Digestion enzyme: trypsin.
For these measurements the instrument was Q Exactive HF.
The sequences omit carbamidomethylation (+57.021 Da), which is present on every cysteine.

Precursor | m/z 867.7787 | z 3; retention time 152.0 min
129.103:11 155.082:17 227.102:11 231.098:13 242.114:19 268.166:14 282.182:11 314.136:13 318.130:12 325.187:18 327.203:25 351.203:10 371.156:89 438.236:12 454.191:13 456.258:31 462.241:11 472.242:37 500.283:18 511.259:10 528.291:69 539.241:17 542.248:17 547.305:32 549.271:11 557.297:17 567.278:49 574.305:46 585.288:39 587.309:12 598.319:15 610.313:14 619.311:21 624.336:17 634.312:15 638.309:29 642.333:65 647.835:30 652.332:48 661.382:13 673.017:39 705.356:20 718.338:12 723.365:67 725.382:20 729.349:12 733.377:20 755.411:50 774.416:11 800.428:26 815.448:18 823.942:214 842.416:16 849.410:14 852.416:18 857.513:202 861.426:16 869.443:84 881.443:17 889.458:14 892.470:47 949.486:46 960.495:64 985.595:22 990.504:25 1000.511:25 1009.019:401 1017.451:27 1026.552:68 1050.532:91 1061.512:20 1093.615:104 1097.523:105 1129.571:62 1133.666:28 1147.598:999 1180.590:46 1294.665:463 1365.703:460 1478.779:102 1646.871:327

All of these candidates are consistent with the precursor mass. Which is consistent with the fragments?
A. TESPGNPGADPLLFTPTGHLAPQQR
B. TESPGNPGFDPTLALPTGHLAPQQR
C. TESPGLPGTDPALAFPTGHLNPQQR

C fits best. How many b and y ions match? 3 for A, 3 for B and 20 for C.

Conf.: high
Fragment annotation: {"155.082": "internal PG", "231.098": "b2", "242.114": "internal SPG", "268.166": "internal PGL", "282.182": "internal PAL", "314.136": "internal ESP", "318.130": "b3", "325.187": "internal LNP", "371.156": "internal ESPG", "438.236": "y7-NH3++", "454.191": "b5-H2O", "500.283": "internal PALAF", "511.259": "y4-NH3", "528.291": "y4", "557.297": "a6", "567.278": "b6-H2O", "574.305": "y10++", "585.288": "b6", "642.333": "y5", "647.835": "y11++", "755.411": "y6", "823.942": "y15++", "881.443": "y16++", "892.470": "y7", "949.486": "y8", "960.495": "y18++", "1000.511": "y19-NH3++", "1009.019": "y19++", "1050.532": "y9", "1129.571": "y10-H2O", "1147.598": "y10", "1294.665": "y11", "1365.703": "y12", "1478.779": "y13", "1646.871": "y15"}